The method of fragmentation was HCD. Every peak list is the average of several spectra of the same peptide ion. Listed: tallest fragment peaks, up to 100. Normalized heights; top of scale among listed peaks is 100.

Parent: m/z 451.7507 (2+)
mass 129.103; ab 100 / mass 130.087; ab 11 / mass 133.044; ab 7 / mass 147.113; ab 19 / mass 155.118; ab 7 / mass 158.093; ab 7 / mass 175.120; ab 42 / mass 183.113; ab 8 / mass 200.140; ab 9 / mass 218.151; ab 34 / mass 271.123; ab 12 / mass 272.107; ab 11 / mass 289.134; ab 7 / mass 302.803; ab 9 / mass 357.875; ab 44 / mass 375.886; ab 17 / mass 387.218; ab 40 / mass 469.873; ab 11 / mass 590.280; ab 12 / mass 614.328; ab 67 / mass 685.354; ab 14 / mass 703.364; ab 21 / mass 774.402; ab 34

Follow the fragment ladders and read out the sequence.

Taking the precursor at m/z 451.7507 with its charge of 2+, we get a neutral mass of 901.487 Da.

The y series goes from the C-terminus, and its starting value is water plus a proton (19.018):
y1 147.113: +128.095 = K
y2 218.151: +71.038 = A
y 590.280: +372.129 = a gap that this step does not resolve
y 703.364: +113.084 = L/I
y 774.402: +71.038 = A
What remains between the final y ion and the whole peptide (MH+)? 128.09 = K

b ions, from the N-terminus, starting at a proton (1.007):
b2 200.140: +199.133 = a mass that would fit A + K
b 685.354: +485.214 = a gap that this step does not resolve
Last b ion to whole peptide (MH+, less water): 199.13 = a mass that would fit A + K

The steps fix KAL[372.129]AK, where a mass stands for residues that they leave open. L = Leu or Ile.

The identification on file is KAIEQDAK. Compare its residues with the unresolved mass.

- EQD: calculated 372.128, observed 372.129
Its calculated mass is 901.487 Da, and the precursor gives 901.487.

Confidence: confident, 99%
Labelled peaks: y1-H2O at 129.103 | y7 at 774.402 | y2 at 218.151 | y6 at 703.364 | y1 at 147.113 | b6 at 685.354 | y5 at 590.280 | y1-NH3 at 130.087 | b2 at 200.140 | b2-NH3 at 183.113